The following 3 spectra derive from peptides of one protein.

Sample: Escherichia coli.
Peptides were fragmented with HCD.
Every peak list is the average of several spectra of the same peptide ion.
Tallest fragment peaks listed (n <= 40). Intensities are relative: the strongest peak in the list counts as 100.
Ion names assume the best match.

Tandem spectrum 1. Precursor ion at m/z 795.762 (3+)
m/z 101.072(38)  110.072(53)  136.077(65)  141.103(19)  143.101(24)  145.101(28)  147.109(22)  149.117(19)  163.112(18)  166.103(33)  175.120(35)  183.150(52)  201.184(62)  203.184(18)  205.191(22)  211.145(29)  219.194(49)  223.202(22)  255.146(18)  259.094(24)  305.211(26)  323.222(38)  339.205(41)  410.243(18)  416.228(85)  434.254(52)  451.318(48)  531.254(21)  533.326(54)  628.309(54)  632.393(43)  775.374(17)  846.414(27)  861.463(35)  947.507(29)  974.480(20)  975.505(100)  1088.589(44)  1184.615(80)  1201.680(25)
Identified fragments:
175.12 y1
416.23 y4
531.25 y5
628.31 y6
775.37 y7
846.41 y8
974.48 y9
1184.62 y11
434.25 b1
533.33 b2
632.39 b3
861.46 b5
975.51 b6
1088.59 b7
1201.68 b8
255.15 y2-NH3
947.51 a6
183.15 internal-LP-CO
211.15 internal-LP
339.21 internal-PLQ
410.24 internal-PLQA
101.07 Imm-Q
305.21 cleaved tag
Sequence: (+304.21)-EVVNDNILPLQAFPN(+0.98)GSPR, probability 0.99

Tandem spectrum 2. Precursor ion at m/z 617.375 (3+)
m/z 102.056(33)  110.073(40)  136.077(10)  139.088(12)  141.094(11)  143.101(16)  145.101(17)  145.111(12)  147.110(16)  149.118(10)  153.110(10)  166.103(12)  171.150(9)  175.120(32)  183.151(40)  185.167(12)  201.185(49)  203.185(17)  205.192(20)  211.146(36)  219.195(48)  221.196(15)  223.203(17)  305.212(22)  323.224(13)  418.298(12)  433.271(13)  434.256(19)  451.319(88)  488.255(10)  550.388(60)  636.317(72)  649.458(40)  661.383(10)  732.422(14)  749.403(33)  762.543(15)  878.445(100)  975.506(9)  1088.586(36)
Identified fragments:
451.32 y1
550.39 y2
649.46 y3
762.54 y4
434.26 b1
636.32 b3
749.40 b4
878.45 b5
975.51 b6
1088.59 b7
183.15 internal-PL-CO
211.15 internal-PL
102.06 Imm-E
305.21 cleaved tag
Sequence: (+304.21)-ESDIEPLIVVK(+304.21), probability 0.99

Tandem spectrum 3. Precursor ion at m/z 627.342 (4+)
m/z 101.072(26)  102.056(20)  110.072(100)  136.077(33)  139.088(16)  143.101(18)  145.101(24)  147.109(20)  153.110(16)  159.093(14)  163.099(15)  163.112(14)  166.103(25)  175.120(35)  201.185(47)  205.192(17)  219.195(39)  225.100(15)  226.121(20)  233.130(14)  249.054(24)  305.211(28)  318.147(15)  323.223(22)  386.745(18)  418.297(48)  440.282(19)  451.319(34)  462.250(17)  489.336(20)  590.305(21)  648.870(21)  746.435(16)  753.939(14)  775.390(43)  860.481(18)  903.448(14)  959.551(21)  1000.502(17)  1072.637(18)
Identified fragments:
175.12 y1
462.25 y3
590.31 y4
775.39 y6
903.45 y7
1000.50 y8
418.30 b1
489.34 b2
746.44 b4
860.48 b5
959.55 b6
1072.64 b7
648.87 b9(2+)
753.94 b11(2+)
225.10 internal-HS
226.12 internal-PQ
101.07 Imm-Q
102.06 Imm-E
110.07 Imm-H
159.09 Imm-W
305.21 cleaved tag
Sequence: (+304.21)-IAEQNVIHSPLPQGQQWTR, probability 0.99

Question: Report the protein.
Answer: Bifunctional glutathionylspermidine synthetase/amidase (gss, P0AES0).

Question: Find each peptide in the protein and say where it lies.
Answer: EVVNDNILPLQAFPNGSPR (92-110), IAEQNVIHSPLPQGQQWTR (145-163), ESDIEPLIVVK (608-618).

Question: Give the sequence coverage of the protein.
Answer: The peptides cover 49 of the 619 residues, i.e. 8%.